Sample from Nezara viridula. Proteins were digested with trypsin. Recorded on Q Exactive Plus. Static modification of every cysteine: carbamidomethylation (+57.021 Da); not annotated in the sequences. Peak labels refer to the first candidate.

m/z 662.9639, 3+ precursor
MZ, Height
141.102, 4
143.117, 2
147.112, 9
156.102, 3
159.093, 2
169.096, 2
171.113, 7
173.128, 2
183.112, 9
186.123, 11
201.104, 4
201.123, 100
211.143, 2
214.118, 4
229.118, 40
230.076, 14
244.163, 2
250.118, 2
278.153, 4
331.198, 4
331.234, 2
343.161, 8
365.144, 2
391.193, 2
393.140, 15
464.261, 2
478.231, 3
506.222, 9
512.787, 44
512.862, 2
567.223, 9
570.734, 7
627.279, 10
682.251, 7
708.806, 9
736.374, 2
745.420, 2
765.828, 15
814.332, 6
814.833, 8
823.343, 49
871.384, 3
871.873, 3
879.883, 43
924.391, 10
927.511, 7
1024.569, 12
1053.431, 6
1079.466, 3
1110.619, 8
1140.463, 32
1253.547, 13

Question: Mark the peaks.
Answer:
mz,ion
147.112,y1 +K
278.153,y2 +M
567.223,y4 +EC
682.251,y5 +D
924.391,y7 +NK
1053.431,y8 +E
1140.463,y9 +S
570.734,y9²⁺
1253.547,y10 +L
627.279,y10²⁺
708.806,y11²⁺ +Y
765.828,y12²⁺ +N
823.343,y13²⁺ +D
879.883,y14²⁺ +I
229.118,b2 +DL
814.332,y13-H2O²⁺
814.833,y13-NH3²⁺
201.123,a2
230.076,int(DN)
343.161,int(IDN)
393.140,int(DNY)
478.231,int(NYLS)
506.222,int(IDNY)

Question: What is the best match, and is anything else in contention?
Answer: DLIDNYLSENKDECMK
Confidence in the match: 99%

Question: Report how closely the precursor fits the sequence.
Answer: Taking 662.9643 as the calculated m/z, the error equals -0.6 ppm.